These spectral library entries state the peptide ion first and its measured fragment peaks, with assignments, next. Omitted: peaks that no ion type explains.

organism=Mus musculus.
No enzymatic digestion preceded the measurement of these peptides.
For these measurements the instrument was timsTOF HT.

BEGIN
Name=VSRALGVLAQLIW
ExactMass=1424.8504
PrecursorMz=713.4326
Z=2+
Product m/z	Abundance [%]	Annotation
242.148	5	int. QL
313.186	11	int. LAQ
318.180	15	y2
398.754	23	b8^2
414.246	5	b4
426.271	10	int. LAQL
434.274	22	b9^2
489.797	8	b10-NH3^2
498.305	100	b10^2
499.333	5	a5
527.333	11	b5
546.333	6	b11-NH3^2
554.846	25	b11^2
555.346	31	b11^2 iso1
584.354	4	b6
683.421	44	b7
704.918	4	parent-NH3^2
796.505	27	b8
867.544	40	b9
995.599	40	b10
1108.687	39	b11
1221.759	7	b12
END
P(correct): 0.99

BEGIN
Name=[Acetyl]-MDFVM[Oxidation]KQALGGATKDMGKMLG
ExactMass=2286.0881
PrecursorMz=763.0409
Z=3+
Product m/z	Abundance [%]	Annotation
289.084	27	b2
375.208	29	int. VM[Oxidation]K
408.160	38	a3
469.705	46	b7^2
526.268	34	y10^2
535.225	88	b4
583.289	71	y12^2
617.985	26	y18^3
636.314	32	y6
667.007	31	y19^3
741.703	100	parent-CH4SO^3
757.030	34	parent-H2O^3
803.425	48	y16^2
826.396	41	b15^2
844.947	62	y17-CH4SO^2
876.943	49	y17^2
980.491	30	y9
984.482	46	b18^2
1009.450	50	b8
END
P(correct): 0.99